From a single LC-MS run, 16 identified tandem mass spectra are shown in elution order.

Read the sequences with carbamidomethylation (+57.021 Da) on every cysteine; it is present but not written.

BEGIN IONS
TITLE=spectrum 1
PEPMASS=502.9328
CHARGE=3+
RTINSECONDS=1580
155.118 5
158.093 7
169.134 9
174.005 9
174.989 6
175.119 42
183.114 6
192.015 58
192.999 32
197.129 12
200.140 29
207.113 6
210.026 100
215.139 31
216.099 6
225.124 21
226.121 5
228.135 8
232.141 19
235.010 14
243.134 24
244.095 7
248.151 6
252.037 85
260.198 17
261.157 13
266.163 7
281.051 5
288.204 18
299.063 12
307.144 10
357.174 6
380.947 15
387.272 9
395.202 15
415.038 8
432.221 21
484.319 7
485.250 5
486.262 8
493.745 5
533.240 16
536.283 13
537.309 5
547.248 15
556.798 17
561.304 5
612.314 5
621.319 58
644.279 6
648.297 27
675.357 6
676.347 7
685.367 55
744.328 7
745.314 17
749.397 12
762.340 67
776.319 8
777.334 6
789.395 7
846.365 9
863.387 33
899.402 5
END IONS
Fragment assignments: 175.119 (y1 +R), 536.283 (y4 +PYT), 556.798 (y9++), 621.319 (y10++ +E), 685.367 (y11++ +K), 266.163 (b2 +HK), 395.202 (b3 +E), 486.262 (b8++), 158.093 (y1-NH3), 675.357 (y5-NH3), 612.314 (y10-H2O++), 248.151 (b2-H2O)
Assignment: HKESAYVRPYTR (confidence 0.90)
Theoretical neutral mass: 1505.7739 Da | Backbone bonds with an ion: 5 of 11 | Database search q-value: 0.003 | Neutral mass: 1505.777 Da

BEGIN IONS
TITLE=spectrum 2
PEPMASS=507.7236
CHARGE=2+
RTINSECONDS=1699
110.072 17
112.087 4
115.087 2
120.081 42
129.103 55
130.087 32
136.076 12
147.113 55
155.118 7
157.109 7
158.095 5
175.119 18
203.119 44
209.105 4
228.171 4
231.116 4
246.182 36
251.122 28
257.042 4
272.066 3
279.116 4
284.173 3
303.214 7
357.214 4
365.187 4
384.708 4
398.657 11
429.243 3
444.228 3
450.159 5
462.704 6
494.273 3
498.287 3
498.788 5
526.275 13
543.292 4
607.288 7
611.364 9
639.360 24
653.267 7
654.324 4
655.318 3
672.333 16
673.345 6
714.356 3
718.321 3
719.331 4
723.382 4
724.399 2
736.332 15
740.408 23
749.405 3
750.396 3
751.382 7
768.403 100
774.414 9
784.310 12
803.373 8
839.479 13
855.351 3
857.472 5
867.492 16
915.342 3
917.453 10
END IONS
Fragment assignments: 147.113 (y1 +K), 365.187 (y3 +M[Oxidation]A), 607.288 (y5 +NQ), 736.332 (y6 +E), 279.116 (b2 +FM), 129.103 (y1-H2O), 130.087 (y1-NH3), 429.243 (y4-CH4SO), 543.292 (y5-CH4SO), 672.333 (y6-CH4SO), 718.321 (y6-H2O), 803.373 (y7-CH4SO), 251.122 (a2), 120.081 (imm. F)
Assignment: FMENQM[Oxidation]AK (confidence 0.98)
Theoretical neutral mass: 1013.4310 Da | Backbone bonds with an ion: 4 of 7 | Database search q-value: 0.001 | Protein match: Ribulose-phosphate 3-epimerase (A0A8R2ANP5) | Protein's organism: Bombyx mori | Neutral mass: 1013.433 Da

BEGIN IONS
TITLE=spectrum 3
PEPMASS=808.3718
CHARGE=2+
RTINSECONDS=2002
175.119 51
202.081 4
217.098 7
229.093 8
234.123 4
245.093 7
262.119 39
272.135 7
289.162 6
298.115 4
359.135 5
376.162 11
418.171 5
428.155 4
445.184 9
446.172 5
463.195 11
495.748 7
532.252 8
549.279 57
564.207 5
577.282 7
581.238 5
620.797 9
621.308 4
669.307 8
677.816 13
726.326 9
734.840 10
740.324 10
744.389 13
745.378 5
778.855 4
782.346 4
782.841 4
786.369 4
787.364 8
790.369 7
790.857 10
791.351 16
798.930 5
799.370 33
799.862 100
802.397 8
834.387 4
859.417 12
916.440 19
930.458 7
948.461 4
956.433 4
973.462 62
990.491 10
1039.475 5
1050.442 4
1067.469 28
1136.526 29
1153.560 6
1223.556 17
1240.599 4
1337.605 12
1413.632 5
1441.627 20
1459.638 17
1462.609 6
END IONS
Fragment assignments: 175.119 (y1 +R), 289.162 (y2 +N), 549.279 (y4 +PY), 990.491 (y10), 495.748 (y10++), 1153.560 (y11 +Y), 577.282 (y11++), 620.797 (y12++ +S), 677.816 (y13++ +N), 734.840 (y14++ +N), 262.119 (b2 +FN), 376.162 (b3 +N), 463.195 (b4 +S), 1067.469 (b11), 1441.627 (b14 +PYN), 272.135 (y2-NH3), 532.252 (y4-NH3), 745.378 (y6-NH3), 802.397 (y7-NH3), 859.417 (y8-NH3), 916.440 (y9-NH3), 973.462 (y10-NH3), 1136.526 (y11-NH3), 1223.556 (y12-NH3), 1337.605 (y13-NH3), 669.307 (y13-NH3++), 726.326 (y14-NH3++), 245.093 (b2-NH3), 359.135 (b3-NH3), 445.184 (b4-H2O), 446.172 (b4-NH3), 1050.442 (b11-NH3), 234.123 (a2), 1039.475 (a11), 1413.632 (a14), 799.370 (precursor-H2O++), 799.862 (precursor-NH3++), 202.081 (NS internal), 229.093 (NN internal)
Assignment: FNNSYGGGGGRPYNR (confidence 0.99)
Theoretical neutral mass: 1614.7288 Da | Backbone bonds with an ion: 8 of 14 | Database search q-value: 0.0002 | Protein match: RRM domain-containing protein (733137, A0A8R2G9Y2) | Protein's organism: Bombyx mori | Neutral mass: 1614.729 Da

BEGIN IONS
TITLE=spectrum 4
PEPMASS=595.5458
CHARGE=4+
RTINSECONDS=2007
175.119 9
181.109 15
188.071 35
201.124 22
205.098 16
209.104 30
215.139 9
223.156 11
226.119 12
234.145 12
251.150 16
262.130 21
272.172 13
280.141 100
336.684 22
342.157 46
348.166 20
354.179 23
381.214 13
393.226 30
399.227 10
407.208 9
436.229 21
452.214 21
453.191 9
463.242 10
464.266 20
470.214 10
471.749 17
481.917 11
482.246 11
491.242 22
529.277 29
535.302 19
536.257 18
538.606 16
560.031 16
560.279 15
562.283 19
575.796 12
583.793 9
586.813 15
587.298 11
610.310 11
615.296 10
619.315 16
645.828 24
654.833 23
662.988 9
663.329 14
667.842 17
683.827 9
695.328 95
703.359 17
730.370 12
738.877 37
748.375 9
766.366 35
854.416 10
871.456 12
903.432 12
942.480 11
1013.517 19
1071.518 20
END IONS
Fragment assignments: 205.098 (y1 +W), 342.157 (y2 +H), 470.214 (y3 +Q), 695.328 (y5 +PQ), 348.166 (y5++), 766.366 (y6 +A), 903.432 (y7 +H), 452.214 (y7++), 1071.518 (y9 +PA), 536.257 (y9++), 615.296 (y11++ +SA), 683.827 (y12++ +H), 854.416 (y16++), 662.988 (y19+++ +AAH), 560.031 (y21++++ +HL), 280.141 (b3 +AAH), 393.226 (b4 +L), 464.266 (b5 +A), 535.302 (b6 +A), 336.684 (b7++ +H), 871.456 (b9 +AQ), 436.229 (b9++), 942.480 (b10 +A), 471.749 (b10++), 1013.517 (b11 +A), 575.796 (b12++ +H), 619.315 (b13++ +S), 654.833 (b14++ +A), 703.359 (b15++ +P), 738.877 (b16++ +A), 538.606 (b17+++ +H), 562.283 (b18+++ +A), 453.191 (y3-NH3), 262.130 (b3-H2O), 463.242 (b10-NH3++), 610.310 (b13-H2O++), 645.828 (b14-H2O++), 730.370 (b16-NH3++), 181.109 (AH-CO internal), 209.104 (AH internal), 223.156 (HL-CO internal), 226.119 (PQ internal), 251.150 (HL internal), 354.179 (PQQ internal), 560.279 (y21++++ M+1)
Assignment: AAHLAAHAQAAHSAPAHAPQQHW (confidence 0.99)
Theoretical neutral mass: 2378.1529 Da | Backbone bonds with an ion: 19 of 22 | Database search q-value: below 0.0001 | Protein match: Pupal cuticle protein (PCP, P42852) | Protein's organism: Bombyx mori | Neutral mass: 2378.154 Da

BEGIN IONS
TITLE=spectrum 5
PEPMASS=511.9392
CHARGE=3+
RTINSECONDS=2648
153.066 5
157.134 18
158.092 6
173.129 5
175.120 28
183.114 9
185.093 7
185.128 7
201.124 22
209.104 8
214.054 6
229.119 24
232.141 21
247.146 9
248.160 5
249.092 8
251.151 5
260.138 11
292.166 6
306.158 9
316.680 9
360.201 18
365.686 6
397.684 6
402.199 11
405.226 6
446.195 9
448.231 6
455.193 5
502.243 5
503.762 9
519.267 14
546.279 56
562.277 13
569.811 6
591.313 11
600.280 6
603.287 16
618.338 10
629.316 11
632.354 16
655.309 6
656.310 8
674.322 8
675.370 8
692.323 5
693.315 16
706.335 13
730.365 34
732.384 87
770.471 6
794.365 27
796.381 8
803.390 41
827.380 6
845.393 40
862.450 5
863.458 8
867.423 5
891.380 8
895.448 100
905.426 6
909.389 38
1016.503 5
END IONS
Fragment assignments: 248.160 (y2 +TK), 591.313 (y5 +NQT), 706.335 (y6 +D), 803.390 (y7 +P), 402.199 (y7++), 1016.503 (y9 +NV), 632.354 (b6), 316.680 (b6++)
Assignment: LPAHVNVPDNQTTK (confidence 0.90)
Theoretical neutral mass: 1532.7947 Da | Backbone bonds with an ion: 6 of 13 | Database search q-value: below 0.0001 | Neutral mass: 1532.796 Da

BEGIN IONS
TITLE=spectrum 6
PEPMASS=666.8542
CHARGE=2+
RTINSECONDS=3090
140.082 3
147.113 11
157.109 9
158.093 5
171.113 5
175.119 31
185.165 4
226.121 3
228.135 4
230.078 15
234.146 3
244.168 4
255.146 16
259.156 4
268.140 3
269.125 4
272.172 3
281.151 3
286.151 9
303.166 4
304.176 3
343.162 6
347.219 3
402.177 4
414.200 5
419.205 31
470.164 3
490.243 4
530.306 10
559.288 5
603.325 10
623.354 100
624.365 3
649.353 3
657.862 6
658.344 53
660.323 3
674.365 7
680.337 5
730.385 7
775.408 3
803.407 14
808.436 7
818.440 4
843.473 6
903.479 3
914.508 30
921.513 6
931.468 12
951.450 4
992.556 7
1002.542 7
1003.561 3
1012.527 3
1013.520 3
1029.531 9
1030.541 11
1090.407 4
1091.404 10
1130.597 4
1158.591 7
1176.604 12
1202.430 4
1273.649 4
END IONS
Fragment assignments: 175.119 (y1 +R), 530.306 (y4 +QVQ), 730.385 (y6 +AE), 843.473 (y7 +I), 914.508 (y8 +A), 1029.531 (y9 +D), 1176.604 (y10 +F), 304.176 (b2 +RF), 419.205 (b3 +D), 490.243 (b4 +A), 603.325 (b5 +I), 674.365 (b6 +A), 803.407 (b7 +E), 931.468 (b8 +Q), 1030.541 (b9 +V), 1158.591 (b10 +Q), 157.109 (y1-H2O), 158.093 (y1-NH3), 286.151 (y2-NH3), 402.177 (b3-NH3), 1012.527 (b9-H2O), 775.408 (a7), 1002.542 (a9), 1130.597 (a10), 658.344 (precursor-NH3++), 228.135 (QV internal)
Assignment: RFDAIAEQVQR (confidence 0.99)
Theoretical neutral mass: 1331.6946 Da | Backbone bonds with an ion: 10 of 10 | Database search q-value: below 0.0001 | Neutral mass: 1331.694 Da

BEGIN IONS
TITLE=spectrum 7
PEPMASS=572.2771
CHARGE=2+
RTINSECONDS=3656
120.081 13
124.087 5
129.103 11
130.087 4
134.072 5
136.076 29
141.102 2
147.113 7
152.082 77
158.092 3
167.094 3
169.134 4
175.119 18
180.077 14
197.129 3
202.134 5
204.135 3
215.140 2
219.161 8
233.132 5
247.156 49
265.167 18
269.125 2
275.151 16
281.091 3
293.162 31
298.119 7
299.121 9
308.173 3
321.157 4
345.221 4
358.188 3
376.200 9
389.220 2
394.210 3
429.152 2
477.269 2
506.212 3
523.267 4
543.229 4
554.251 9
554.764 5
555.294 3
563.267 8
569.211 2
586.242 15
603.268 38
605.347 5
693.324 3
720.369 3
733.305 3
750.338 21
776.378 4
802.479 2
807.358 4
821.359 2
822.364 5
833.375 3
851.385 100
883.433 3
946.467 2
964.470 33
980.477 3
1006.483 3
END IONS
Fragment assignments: 175.119 (y1 +R), 605.347 (y5), 720.369 (y6 +D), 883.433 (y7 +Y), 158.092 (y1-NH3), 197.129 (b2-CH4SO), 233.132 (a2), 136.076 (imm. Y)
Assignment: M[Oxidation]LYDYPAVR (confidence 0.90)
Theoretical neutral mass: 1142.5430 Da | Backbone bonds with an ion: 4 of 8 | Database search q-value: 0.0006 | Neutral mass: 1142.540 Da

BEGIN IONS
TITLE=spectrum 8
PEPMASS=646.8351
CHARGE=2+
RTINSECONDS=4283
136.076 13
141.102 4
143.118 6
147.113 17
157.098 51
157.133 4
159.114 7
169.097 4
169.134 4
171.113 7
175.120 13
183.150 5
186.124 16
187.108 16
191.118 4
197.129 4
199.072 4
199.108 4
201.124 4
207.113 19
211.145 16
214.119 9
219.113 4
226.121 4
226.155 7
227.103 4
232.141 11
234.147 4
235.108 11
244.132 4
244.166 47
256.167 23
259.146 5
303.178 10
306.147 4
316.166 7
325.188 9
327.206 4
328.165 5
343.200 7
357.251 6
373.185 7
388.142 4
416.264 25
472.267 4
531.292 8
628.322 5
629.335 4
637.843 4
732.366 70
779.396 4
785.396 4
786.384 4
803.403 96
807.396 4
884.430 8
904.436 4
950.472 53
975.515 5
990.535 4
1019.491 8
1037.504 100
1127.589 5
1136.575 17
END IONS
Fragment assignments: 175.120 (y1 +R), 232.141 (y2 +G), 303.178 (y3 +A), 416.264 (y4 +L), 531.292 (y5 +D), 732.366 (y7 +SN), 803.403 (y8 +A), 950.472 (y9 +F), 1037.504 (y10 +S), 1136.575 (y11 +V), 157.098 (b2 +GV), 256.167 (b3 +V), 343.200 (b4 +S), 785.396 (y8-H2O), 786.384 (y8-NH3), 1019.491 (y10-H2O), 325.188 (b4-H2O), 159.114 (VS-CO internal), 169.097 (VS-H2O internal), 187.108 (VS internal), 191.118 (FA-CO internal), 207.113 (SF-CO internal), 219.113 (FA internal), 235.108 (SF internal), 306.147 (SFA internal)
Assignment: GVVSFASNDLAGR (confidence 0.99)
Theoretical neutral mass: 1291.6521 Da | Backbone bonds with an ion: 10 of 12 | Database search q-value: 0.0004 | Neutral mass: 1291.656 Da

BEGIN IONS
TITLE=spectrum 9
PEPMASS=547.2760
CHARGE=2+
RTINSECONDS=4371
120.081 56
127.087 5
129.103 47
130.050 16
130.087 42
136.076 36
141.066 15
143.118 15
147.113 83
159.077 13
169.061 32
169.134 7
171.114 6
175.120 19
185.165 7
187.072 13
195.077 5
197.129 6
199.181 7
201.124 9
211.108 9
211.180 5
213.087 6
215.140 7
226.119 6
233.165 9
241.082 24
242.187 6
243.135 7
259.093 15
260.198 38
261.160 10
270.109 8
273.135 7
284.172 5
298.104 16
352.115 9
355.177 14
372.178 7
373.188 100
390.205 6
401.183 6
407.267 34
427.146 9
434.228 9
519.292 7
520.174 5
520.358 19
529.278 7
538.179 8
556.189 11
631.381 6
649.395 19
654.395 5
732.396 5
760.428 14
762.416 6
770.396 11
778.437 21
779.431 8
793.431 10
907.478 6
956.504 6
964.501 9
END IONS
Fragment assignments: 147.113 (y1 +K), 260.198 (y2 +L), 407.267 (y3 +F), 649.395 (y5 +EL), 778.437 (y6 +E), 907.478 (y7 +E), 964.501 (y8 +G), 187.072 (b2 +EG), 129.103 (y1-H2O), 130.087 (y1-NH3), 242.187 (y2-H2O), 631.381 (y5-H2O), 760.428 (y6-H2O), 169.061 (b2-H2O), 298.104 (b3-H2O), 427.146 (b4-H2O), 556.189 (b5-H2O), 159.077 (a2), 215.140 (EL-CO internal), 233.165 (LF-CO internal), 241.082 (EE-H2O internal), 243.135 (EL internal), 259.093 (EE internal), 261.160 (LF internal), 372.178 (EEL internal), 390.205 (ELF internal), 120.081 (imm. F)
Assignment: EGEEELFLK (confidence 0.99)
Theoretical neutral mass: 1092.5339 Da | Backbone bonds with an ion: 7 of 8 | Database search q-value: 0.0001 | Protein match: NADH dehydrogenase [ubiquinone] 1 beta subcomplex subunit 9 (101739528, A0A8R2AIN8) | Protein's organism: Bombyx mori | Neutral mass: 1092.537 Da

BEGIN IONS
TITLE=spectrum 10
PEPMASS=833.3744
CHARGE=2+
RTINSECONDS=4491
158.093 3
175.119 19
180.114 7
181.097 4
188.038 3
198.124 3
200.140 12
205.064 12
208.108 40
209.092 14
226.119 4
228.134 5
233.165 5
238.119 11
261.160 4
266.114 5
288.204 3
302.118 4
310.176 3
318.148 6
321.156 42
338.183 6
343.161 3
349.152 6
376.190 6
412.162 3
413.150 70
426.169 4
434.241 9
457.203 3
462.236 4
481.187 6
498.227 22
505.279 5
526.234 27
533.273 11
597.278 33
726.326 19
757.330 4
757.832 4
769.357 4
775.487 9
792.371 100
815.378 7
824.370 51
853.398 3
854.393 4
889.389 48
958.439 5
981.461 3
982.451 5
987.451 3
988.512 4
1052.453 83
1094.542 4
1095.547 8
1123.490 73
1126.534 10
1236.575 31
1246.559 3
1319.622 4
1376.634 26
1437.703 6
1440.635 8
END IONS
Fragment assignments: 175.119 (y1 +R), 338.183 (y2 +Y), 597.278 (y4 +VC), 726.326 (y5 +E), 889.389 (y6 +Y), 1052.453 (y7 +Y), 1123.490 (y8 +A), 1236.575 (y9 +L), 1440.635 (y11 +GM[Oxidation]), 226.119 (b2 +QP), 158.093 (y1-NH3), 321.156 (y2-NH3), 481.187 (y3-NH3), 1376.634 (y11-CH4SO), 208.108 (b2-H2O), 209.092 (b2-NH3), 266.114 (b3-NH3), 412.162 (b4-H2O), 413.150 (b4-NH3), 526.234 (b5-NH3), 198.124 (a2), 824.370 (precursor-H2O++), 205.064 (GM[Oxidation] internal), 302.118 (PGM[Oxidation] internal), 318.148 (GM[Oxidation]L internal)
Assignment: QPGM[Oxidation]LAYYEVCYR (confidence 0.99)
Theoretical neutral mass: 1664.7327 Da | Backbone bonds with an ion: 9 of 12 | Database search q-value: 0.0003 | Protein match: Chitinase-related protein 1 (BmChiR1, Q9BLI6) | Protein's organism: Bombyx mori | Neutral mass: 1664.734 Da
Apparently also in the isolation window: NINDILQYQYHSR (2+), giving 228.134 (b2), 457.203 (b4), 853.398 (y6), 981.461 (y7), 1094.542 (y8)

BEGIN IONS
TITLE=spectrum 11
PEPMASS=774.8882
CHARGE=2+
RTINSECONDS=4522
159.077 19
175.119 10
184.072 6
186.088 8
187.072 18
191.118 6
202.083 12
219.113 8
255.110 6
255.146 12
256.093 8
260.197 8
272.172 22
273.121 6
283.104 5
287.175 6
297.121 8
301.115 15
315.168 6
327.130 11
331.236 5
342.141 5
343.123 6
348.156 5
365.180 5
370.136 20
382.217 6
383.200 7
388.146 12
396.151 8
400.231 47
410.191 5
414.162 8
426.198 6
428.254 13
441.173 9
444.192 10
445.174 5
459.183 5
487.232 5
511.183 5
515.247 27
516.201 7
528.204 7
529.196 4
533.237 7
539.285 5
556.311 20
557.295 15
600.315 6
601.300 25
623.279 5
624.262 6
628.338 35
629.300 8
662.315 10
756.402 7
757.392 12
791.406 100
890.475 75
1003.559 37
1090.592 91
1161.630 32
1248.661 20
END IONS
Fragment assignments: 175.119 (y1 +R), 272.172 (y2 +P), 400.231 (y3 +Q), 628.338 (y5 +ID), 791.406 (y6 +Y), 890.475 (y7 +V), 1003.559 (y8 +L), 1090.592 (y9 +S), 1161.630 (y10 +A), 1248.661 (y11 +S), 187.072 (b2 +DA), 301.115 (b3 +N), 388.146 (b4 +S), 459.183 (b5 +A), 255.146 (y2-NH3), 383.200 (y3-NH3), 283.104 (b3-H2O), 370.136 (b4-H2O), 441.173 (b5-H2O), 528.204 (b6-H2O), 529.196 (b6-NH3), 159.077 (a2), 273.121 (a3), 184.072 (NS-H2O internal), 186.088 (AN internal), 202.083 (NS internal)
Assignment: DANSASLVYIDQPR (confidence 0.99)
Theoretical neutral mass: 1547.7580 Da | Backbone bonds with an ion: 11 of 13 | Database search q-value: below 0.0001 | Neutral mass: 1547.762 Da

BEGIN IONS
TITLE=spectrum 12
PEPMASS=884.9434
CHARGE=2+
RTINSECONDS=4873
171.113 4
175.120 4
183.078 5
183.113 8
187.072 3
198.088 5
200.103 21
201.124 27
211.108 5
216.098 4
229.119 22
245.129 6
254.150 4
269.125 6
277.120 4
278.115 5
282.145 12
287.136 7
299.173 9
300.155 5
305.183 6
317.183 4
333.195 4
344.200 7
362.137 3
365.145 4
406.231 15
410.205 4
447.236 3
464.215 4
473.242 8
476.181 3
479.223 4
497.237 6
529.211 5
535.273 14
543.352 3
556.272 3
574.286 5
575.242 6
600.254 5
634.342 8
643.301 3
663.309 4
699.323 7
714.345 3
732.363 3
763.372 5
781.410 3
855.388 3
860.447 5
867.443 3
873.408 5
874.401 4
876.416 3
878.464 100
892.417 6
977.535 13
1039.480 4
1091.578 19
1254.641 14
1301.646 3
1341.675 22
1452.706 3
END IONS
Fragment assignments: 305.183 (y3 +SAK), 406.231 (y4 +T), 535.273 (y5 +E), 634.342 (y6 +V), 781.410 (y7 +F), 878.464 (y8 +P), 977.535 (y9 +V), 1091.578 (y10 +N), 1254.641 (y11 +Y), 1341.675 (y12 +S), 229.119 (b2 +EV), 300.155 (b3 +A), 860.447 (y8-H2O), 1452.706 (y13-NH3), 211.108 (b2-H2O), 282.145 (b3-H2O), 410.205 (b4-H2O), 497.237 (b5-H2O), 873.408 (b8-H2O), 874.401 (b8-NH3), 201.124 (a2), 171.113 (VA internal), 198.088 (QS-H2O internal), 200.103 (AQ internal), 216.098 (QS internal), 245.129 (PF internal), 269.125 (AQS-H2O internal), 278.115 (YN internal), 287.136 (AQS internal), 299.173 (VAQ internal), 344.200 (VPF internal), 365.145 (SYN internal), 464.215 (SYNV internal), 473.242 (PFVE internal), 574.286 (PFVET internal)
Assignment: EVAQSYNVPFVETSAK (confidence 0.99)
Theoretical neutral mass: 1767.8679 Da | Backbone bonds with an ion: 12 of 15 | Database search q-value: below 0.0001 | Protein match: Ras-like protein 1 (Bras1, Q5KT36) | Protein's organism: Bombyx mori | Neutral mass: 1767.872 Da

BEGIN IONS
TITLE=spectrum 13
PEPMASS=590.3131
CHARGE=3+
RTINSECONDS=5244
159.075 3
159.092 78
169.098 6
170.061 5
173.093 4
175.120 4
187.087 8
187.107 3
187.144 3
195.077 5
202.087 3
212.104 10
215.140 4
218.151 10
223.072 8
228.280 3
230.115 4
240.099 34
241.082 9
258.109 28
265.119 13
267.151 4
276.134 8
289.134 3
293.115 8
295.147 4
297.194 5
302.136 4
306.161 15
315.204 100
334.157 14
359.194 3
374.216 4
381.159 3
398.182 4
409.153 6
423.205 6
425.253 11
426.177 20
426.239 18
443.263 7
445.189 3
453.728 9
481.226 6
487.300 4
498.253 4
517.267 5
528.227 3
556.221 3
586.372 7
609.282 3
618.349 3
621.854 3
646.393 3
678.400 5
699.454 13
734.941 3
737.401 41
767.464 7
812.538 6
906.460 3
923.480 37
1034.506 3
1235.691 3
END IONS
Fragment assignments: 175.120 (y1 +R), 374.216 (y4 +AAG), 487.300 (y5 +L), 586.372 (y6 +V), 699.454 (y7 +I), 812.538 (y8 +I), 293.115 (b2 +YE), 265.119 (a2)
Assignment: YELENGNHIIVLAAGR (confidence 0.90)
Theoretical neutral mass: 1767.9268 Da | Backbone bonds with an ion: 7 of 15 | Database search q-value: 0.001 | Protein match: Adenosylhomocysteinase (100101173, Q1HPU7) | Protein's organism: Bombyx mori | Neutral mass: 1767.917 Da
Apparently also in the isolation window: EQWFFQPAK (2+), giving 218.151 (y2), 258.109 (b2), 315.204 (y3), 443.263 (y4), 737.401 (y6), 923.480 (y7)

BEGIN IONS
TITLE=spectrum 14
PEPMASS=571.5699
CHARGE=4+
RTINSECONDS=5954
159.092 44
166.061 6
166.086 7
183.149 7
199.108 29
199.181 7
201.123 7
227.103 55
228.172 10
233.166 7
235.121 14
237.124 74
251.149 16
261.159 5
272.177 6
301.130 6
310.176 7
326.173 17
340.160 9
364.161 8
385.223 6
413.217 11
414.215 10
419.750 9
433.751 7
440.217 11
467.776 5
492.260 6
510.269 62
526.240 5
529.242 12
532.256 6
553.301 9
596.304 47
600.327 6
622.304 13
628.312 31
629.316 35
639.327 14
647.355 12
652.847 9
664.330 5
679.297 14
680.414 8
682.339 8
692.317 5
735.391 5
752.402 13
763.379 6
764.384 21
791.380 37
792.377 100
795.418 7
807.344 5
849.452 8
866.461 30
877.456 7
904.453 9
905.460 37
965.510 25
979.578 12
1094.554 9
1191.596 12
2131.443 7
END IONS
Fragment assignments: 413.217 (y3 +HEK), 510.269 (y4 +P), 752.402 (y6 +LE), 965.510 (y8 +VN), 1094.554 (y9 +E), 1191.596 (y10 +P), 596.304 (y10++), 652.847 (y11++ +I), 228.172 (b2 +VK), 680.414 (b7), 433.751 (b8++ +W), 979.578 (b9 +L), 492.260 (y4-H2O), 326.173 (PEV internal), 364.161 (EPH internal), 440.217 (PEVN internal), 526.240 (PAGNW internal), 553.301 (PEVNL internal), 639.327 (PAGNWL internal), 159.092 (imm. W)
Assignment: VKLPAGNWLIPEVNLEPHEK (confidence 0.99)
Theoretical neutral mass: 2282.2423 Da | Backbone bonds with an ion: 10 of 19 | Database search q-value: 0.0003 | Neutral mass: 2282.250 Da
Apparently also in the isolation window: IHYDVYIFA (2+), giving 237.124 (y2), 251.149 (b2), 414.215 (b3), 529.242 (b4), 628.312 (b5), 791.380 (b6)

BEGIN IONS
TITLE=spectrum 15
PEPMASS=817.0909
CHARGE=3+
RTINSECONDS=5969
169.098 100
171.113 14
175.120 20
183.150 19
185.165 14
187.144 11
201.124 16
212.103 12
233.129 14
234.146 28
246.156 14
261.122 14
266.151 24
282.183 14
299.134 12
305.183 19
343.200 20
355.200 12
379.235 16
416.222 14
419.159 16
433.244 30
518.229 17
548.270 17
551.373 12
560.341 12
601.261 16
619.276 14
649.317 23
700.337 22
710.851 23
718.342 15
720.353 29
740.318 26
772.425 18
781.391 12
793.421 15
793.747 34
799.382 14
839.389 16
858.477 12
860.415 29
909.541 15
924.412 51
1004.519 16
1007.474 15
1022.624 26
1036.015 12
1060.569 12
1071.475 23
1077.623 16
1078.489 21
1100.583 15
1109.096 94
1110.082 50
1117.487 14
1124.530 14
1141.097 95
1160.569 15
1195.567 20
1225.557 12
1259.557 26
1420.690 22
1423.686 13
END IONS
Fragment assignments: 234.146 (y2 +SK), 305.183 (y3 +A), 433.244 (y4 +Q), 548.270 (y5 +D), 649.317 (y6 +T), 720.353 (y7 +A), 924.412 (y9 +GM[Oxidation]), 1071.475 (y10 +F), 1259.557 (y12 +ST), 1036.015 (y19++), 1141.097 (y21++ +PL), 169.098 (b2 +AP), 266.151 (b3 +P), 379.235 (b4 +L), 1077.623 (b10), 416.222 (y4-NH3), 860.415 (y9-CH4SO), 1195.567 (y12-CH4SO), 1109.096 (y21-CH4SO++), 282.183 (PLA internal)
Assignment: APPLALRPNFISTFGM[Oxidation]ATDQASK (confidence 0.99)
Theoretical neutral mass: 2448.2471 Da | Backbone bonds with an ion: 13 of 22 | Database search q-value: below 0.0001 | Protein match: Ragulator complex protein LAMTOR3 homolog (101744073, A0A8R1WFP4) | Protein's organism: Bombyx mori | Neutral mass: 2448.251 Da

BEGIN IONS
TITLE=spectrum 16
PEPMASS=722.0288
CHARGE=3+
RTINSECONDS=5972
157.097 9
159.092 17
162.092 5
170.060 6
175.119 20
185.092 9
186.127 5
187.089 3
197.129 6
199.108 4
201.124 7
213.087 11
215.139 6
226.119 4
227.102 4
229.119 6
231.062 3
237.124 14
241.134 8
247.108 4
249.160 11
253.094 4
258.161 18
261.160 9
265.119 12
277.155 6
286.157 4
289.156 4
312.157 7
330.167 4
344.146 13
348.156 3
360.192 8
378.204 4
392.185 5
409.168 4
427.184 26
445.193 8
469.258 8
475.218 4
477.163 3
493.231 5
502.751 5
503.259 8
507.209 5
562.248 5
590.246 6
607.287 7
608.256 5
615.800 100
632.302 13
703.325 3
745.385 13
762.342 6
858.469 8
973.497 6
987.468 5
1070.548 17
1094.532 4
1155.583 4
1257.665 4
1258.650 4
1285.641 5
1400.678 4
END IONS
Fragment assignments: 175.119 (y1 +R), 503.259 (y4 +NVD), 632.302 (y5 +E), 745.385 (y6 +I), 858.469 (y7 +I), 973.497 (y8 +D), 1070.548 (y9 +P), 1285.641 (y11 +SQ), 1400.678 (y12 +D), 286.157 (b2 +WV), 1094.532 (b9), 258.161 (a2), 159.092 (imm. W)
Assignment: WVLDLHDSQPDIIENVDR (confidence 0.99)
Theoretical neutral mass: 2163.0596 Da | Backbone bonds with an ion: 10 of 17 | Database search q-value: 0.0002 | Neutral mass: 2163.065 Da

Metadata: The analysed material came from Bombyx mori. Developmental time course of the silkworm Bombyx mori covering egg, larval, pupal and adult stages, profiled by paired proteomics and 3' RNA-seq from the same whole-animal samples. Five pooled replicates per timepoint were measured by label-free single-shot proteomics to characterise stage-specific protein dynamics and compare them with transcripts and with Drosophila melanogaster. Peptides were produced with trypsin as the protease. Spectra were recorded on Orbitrap Exploris 480 using HCD fragmentation.